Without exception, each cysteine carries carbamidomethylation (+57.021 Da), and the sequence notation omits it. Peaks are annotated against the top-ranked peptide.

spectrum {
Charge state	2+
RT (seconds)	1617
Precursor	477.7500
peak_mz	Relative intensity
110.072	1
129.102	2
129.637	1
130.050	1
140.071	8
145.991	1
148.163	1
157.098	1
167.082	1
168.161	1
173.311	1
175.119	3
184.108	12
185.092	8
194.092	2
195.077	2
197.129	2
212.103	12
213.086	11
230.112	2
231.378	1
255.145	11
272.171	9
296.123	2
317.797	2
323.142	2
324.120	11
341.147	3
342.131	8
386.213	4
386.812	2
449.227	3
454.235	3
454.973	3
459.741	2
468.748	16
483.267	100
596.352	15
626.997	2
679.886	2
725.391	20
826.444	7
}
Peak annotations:
175.119	y1
272.171	y2
386.213	y3
483.267	y4
596.352	y5
725.391	y6
826.444	y7
230.112	b2
255.145	y2-NH3
212.103	b2-H2O
213.086	b2-NH3
341.147	b3-H2O
342.131	b3-NH3
454.235	b4-H2O
468.748	prec-H2O++
Suggested sequence: QTELPNPR
P(correct): 0.90
Could also be: none
Formula: C40H67N13O14; Precursor error: -8.0 ppm; Intensity explained: 74%; Protein: Lithostathine-1-beta (REG1B, P48304); Residues: 26-33; Protein's organism: Homo sapiens; Neutral mass: 953.485 Da; Order not fixed by the main ion series: none

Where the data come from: Sample species: Homo sapiens. Ions fragmented via HCD.